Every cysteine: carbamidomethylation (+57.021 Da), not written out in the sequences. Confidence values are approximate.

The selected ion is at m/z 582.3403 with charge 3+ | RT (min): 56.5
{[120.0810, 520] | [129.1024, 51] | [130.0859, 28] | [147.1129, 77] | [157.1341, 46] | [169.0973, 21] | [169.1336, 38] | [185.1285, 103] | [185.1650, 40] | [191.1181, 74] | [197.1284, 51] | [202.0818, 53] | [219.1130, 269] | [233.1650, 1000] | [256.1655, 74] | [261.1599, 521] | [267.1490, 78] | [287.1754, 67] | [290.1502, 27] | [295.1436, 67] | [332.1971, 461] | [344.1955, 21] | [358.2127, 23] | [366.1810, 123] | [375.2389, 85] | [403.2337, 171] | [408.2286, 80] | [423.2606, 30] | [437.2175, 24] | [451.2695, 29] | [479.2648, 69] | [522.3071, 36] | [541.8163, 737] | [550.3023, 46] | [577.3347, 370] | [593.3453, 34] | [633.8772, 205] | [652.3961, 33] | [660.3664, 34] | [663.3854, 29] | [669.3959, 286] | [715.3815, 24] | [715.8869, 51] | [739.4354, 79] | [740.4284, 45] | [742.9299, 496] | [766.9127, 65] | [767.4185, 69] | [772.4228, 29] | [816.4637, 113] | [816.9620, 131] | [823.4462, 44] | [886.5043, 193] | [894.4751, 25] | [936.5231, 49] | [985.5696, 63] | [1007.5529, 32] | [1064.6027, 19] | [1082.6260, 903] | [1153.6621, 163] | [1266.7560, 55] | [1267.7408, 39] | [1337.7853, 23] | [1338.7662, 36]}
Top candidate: IFFALAPVFSTKYLK, very strong, 99%
Mods: none
Molecular formula: C89H133N17O19
Monoisotopic mass: 1743.9964 Da
Error: +1.5 ppm
Matched intensity: 88%
Bonds covered: 11 of 14
Neutral mass: 1743.999 Da
Order taken from the database: S10-K12, Y13-L14
Ion assignments:
- immonium F, 120.0810
- y1-18, 129.1024
- y1-17, 130.0859
- y1, 147.1129
- internal-AL-28, 157.1341
- internal-AP, 169.0973
- internal-PV-28, 169.1336
- internal-AL, 185.1285
- internal-FA-28, 191.1181
- internal-PV, 197.1284
- internal-FA, 219.1130
- a2, 233.1650
- internal-ALA, 256.1655
- b2, 261.1599
- internal-FF-28, 267.1490
- internal-FF, 295.1436
- internal-FAL, 332.1971
- internal-PVF, 344.1955
- internal-FFA, 366.1810
- internal-FALA, 403.2337
- b3, 408.2286
- y3, 423.2606
- a4, 451.2695
- b4, 479.2648
- y9^2, 541.8163
- y10^2, 577.3347
- y11^2, 633.8772
- b6, 663.3854
- y12^2, 669.3959
- y6, 739.4354
- y13^2, 742.9299
- y14^2, 816.4637
- y14^2 13C, 816.9620
- y7, 886.5043
- y8, 985.5696
- y9, 1082.6260
- y10, 1153.6621
- y11, 1266.7560
- y12, 1337.7853

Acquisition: Conditions of this sample: run type: standard. Note that fragmentation was by HCD. Material: synthetic peptides.